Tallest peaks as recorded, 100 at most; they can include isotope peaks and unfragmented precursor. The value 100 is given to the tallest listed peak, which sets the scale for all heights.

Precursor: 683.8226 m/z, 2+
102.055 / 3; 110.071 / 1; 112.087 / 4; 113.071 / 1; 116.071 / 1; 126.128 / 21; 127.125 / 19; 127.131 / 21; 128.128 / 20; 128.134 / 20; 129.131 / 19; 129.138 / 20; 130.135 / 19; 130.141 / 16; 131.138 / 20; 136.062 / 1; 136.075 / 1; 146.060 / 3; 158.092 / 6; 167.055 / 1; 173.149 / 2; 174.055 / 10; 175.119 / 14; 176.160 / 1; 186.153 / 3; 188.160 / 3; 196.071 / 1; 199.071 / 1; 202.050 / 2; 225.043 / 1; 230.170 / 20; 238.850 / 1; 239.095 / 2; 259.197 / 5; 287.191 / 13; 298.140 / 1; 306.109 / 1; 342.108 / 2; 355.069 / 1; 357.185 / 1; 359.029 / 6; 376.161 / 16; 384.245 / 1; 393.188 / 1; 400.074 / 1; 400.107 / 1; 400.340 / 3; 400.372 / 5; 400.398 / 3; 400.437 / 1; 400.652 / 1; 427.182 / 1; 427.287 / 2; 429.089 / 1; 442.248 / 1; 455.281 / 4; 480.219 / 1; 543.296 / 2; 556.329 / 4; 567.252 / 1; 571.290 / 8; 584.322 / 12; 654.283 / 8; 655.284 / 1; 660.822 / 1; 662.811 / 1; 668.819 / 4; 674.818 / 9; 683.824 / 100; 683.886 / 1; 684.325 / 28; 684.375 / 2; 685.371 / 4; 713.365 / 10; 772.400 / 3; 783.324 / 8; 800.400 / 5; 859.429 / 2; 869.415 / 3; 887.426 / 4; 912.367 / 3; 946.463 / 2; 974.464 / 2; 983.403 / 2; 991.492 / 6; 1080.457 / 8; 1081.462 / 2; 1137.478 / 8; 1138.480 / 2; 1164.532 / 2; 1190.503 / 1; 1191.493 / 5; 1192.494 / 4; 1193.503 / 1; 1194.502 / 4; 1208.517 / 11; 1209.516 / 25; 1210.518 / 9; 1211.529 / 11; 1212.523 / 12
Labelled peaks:
ion	m/z
y1 +R	175.119
y2 +W(diox)	393.188
y3 +S	480.219
y4 +S	567.252
y5 +S	654.283
y6 +E	783.324
y7 +E	912.367
y8 +A	983.403
y9 +P	1080.457
b1 +(tmt)-G	287.191
b2 +P	384.245
b3 +A	455.281
b4 +E	584.322
b5 +E	713.365
b6 +S	800.400
b7 +S	887.426
b8 +S	974.464
y1-NH3	158.092
y2-NH3	376.161
b7-H2O	869.415
a1	259.197
a3	427.287
a4	556.329
a5	685.371
a6	772.400
a7	859.429
a8	946.463
precursor-H2O++	674.818
precursor++	683.824
internal PAE	298.140
internal PAEE	427.182
E immonium	102.055
R-NH3 immonium	112.087
tag ion	230.170
reporter ion	126.128
reporter ion	127.125
reporter ion	127.131
reporter ion	128.128
reporter ion	128.134
reporter ion	129.131
reporter ion	129.138
reporter ion	130.135
reporter ion	130.141
reporter ion	131.138
y5 M+1	655.284
precursor++ M+1	684.325
y9 M+1	1081.462
What it could be:
1) (tmt)-GPAEESSSW(diox)R 0.90
Modifications: a TMT 6/10/11-plex tag on the N-terminus and dioxidation on W9; Monoisotopic mass: 1365.6364 Da; Precursor error: -4.2 ppm; Measured neutral mass: 1365.631 Da; Stretches of unproven order: none

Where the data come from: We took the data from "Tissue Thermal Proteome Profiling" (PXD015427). The biological source of the sample is Rattus norvegicus. Proteins were subjected to digestion with trypsin. The mass spectrometer used was Q Exactive, with HCD as the fragmentation method.